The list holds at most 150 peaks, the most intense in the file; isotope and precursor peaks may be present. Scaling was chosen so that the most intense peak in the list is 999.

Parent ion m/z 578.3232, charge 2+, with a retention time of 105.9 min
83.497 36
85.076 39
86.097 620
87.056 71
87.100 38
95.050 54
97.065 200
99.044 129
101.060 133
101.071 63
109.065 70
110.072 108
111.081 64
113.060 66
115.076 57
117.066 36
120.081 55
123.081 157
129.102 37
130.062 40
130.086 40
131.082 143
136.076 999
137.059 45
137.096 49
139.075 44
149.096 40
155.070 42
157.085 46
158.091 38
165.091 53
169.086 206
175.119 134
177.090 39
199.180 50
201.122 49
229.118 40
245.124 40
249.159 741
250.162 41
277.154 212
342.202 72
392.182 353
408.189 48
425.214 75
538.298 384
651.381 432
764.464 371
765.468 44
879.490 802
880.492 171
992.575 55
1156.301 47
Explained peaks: 136.076 [imm(Y)], 879.490 [y7+], 249.159 [a2+], 86.097 [imm(L/I)], 651.381 [y5+], 538.298 [y4+], 764.464 [y6+], 392.182 [b3+], 277.154 [b2+], 880.492 [y7+ isotope], 175.119 [y1+], 425.214 [y3+], 342.202 [LDI internal], 992.575 [y8+], 201.122 [LD-CO internal], 408.189 [y3-NH3+], 765.468 [y6+ isotope], 250.162 [a2+ isotope], 245.124 [y2-NH3+], 229.118 [LD internal], 87.100 [imm(L/I) isotope], 158.091 [y1-NH3+]
Peptide candidates:
* YLDIILYSR, probability 99%
Mods: none
Precursor mass error: -1.5 ppm
Bond coverage: 7 of 8
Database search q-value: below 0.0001
Protein match: Uncharacterized protein (CHLRE_04g218100v5, A8ISN1)
Residues: 117-125
Stretches of unproven order: Y7-S8

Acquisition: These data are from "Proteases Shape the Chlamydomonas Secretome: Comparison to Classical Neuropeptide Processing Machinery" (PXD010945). Sample from Chlamydomonas reinhardtii. Conditions of this sample: material: soluble secretome of mating gametes; extract: SDS-PAGE gel slice, tryptic digest. Proteolytic enzyme: trypsin. Note that the instrument was Orbitrap Fusion.